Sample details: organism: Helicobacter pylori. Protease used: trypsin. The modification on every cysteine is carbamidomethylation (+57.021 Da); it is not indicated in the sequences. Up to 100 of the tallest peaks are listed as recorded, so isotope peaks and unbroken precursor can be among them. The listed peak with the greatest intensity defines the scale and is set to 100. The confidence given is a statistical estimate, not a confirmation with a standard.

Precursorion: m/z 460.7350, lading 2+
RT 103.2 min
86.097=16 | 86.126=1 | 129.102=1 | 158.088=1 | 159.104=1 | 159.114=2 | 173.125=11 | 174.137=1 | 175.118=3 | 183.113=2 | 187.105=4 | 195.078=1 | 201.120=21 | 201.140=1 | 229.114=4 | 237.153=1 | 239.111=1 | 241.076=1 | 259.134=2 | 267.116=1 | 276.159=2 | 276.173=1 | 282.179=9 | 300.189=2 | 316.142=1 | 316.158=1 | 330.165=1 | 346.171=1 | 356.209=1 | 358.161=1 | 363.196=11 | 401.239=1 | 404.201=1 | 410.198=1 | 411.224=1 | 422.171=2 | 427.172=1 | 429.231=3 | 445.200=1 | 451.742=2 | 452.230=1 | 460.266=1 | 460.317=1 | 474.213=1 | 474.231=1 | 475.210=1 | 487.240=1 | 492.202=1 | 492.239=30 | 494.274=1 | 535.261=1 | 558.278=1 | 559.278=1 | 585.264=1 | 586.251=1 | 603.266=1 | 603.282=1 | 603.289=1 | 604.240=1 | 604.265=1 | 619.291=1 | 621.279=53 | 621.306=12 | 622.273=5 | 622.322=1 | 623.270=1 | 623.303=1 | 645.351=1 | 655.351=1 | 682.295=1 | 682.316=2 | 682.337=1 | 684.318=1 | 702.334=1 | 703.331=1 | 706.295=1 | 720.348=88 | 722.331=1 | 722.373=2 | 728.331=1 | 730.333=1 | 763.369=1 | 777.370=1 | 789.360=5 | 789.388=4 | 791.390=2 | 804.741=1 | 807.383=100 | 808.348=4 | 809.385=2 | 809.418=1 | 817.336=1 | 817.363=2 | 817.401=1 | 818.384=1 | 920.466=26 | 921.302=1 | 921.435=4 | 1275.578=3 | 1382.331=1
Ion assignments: y1 (175.118) | y2 (276.159) | y3 (363.196) | y4 (492.239) | y5 (621.279) | y6 (720.348) | y7 (807.383) | b2 (201.120) | b3 (300.189) | b4 (429.231) | b5 (558.278) | y1-NH3 (158.088) | y2-NH3 (259.134) | y3-NH3 (346.171) | y4-H2O (474.231) | y4-NH3 (475.210) | y5-H2O (603.266) | y6-H2O (702.334) | y6-NH3 (703.331) | y7-H2O (789.360) | b2-H2O (183.113) | b3-H2O (282.179) | b4-H2O (411.224) | b7-H2O (728.331) | a2 (173.125) | a4 (401.239) | precursor (920.466) | internal-SV (187.105) | imm. L/I (86.097)
Candidate sequences: {"ISVEESTR": "99%"}
Calculated mass: 919.4611 Da | Matched intensity: 80% | Bond coverage: 7 of 7 | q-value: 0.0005 | Measured neutral mass: 919.455 Da | Residues whose order the peaks leave open: none